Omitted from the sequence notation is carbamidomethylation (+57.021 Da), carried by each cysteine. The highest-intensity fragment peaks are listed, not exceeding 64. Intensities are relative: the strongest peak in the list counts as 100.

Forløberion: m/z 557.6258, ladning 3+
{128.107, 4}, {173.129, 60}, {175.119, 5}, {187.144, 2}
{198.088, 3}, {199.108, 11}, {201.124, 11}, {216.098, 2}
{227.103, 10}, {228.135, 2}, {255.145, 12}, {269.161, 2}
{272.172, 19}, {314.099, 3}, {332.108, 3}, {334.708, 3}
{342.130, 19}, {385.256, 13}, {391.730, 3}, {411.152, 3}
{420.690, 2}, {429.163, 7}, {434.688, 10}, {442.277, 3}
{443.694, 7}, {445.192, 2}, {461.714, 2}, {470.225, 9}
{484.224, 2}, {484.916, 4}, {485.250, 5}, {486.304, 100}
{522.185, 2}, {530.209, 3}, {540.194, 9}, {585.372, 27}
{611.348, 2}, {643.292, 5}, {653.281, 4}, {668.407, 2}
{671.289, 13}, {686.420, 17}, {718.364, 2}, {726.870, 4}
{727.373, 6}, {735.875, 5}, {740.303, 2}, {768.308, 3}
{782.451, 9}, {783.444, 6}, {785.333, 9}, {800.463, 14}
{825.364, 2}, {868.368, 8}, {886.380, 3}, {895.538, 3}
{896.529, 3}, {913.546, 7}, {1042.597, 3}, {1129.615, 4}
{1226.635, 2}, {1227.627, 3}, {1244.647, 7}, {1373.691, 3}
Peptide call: SIPEDSELNTVTLPR [very strong, 99%]
Formula: C71H119N19O27
Error: +2.0 ppm
Intensity explained: 80%
Bonds covered: 13 of 14
Protein: Sentrin-specific protease 6 (SENP6, Q9GZR1)
Measured neutral mass: 1669.856 Da
Annotated peaks:
m/z 175.119: y1 +R
m/z 272.172: y2 +P
m/z 385.256: y3 +L
m/z 486.304: y4 +T
m/z 585.372: y5 +V
m/z 686.420: y6 +T
m/z 800.463: y7 +N
m/z 913.546: y8 +L
m/z 1042.597: y9 +E
m/z 1129.615: y10 +S
m/z 1244.647: y11 +D
m/z 1373.691: y12 +E
m/z 735.875: y13++ +P
m/z 201.124: b2 +SI
m/z 255.145: y2-NH3
m/z 668.407: y6-H2O
m/z 334.708: y6-H2O++
m/z 782.451: y7-H2O
m/z 783.444: y7-NH3
m/z 391.730: y7-H2O++
m/z 895.538: y8-H2O
m/z 896.529: y8-NH3
m/z 1226.635: y11-H2O
m/z 1227.627: y11-NH3
m/z 726.870: y13-H2O++
m/z 740.303: b7-H2O
m/z 173.129: a2
m/z 198.088: NT-H2O internal
m/z 199.108: PE-CO internal
m/z 216.098: NT internal
m/z 227.103: PE internal
m/z 228.135: LN internal
m/z 314.099: EDS-H2O internal
m/z 332.108: EDS internal
m/z 342.130: PED internal
m/z 429.163: PEDS internal
m/z 445.192: DSEL internal
m/z 671.289: PEDSEL internal
m/z 727.373: y13-H2O++ M+1

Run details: Taxon: Homo sapiens. Digestion of the proteins employed trypsin. Ion dissociation was performed by HCD.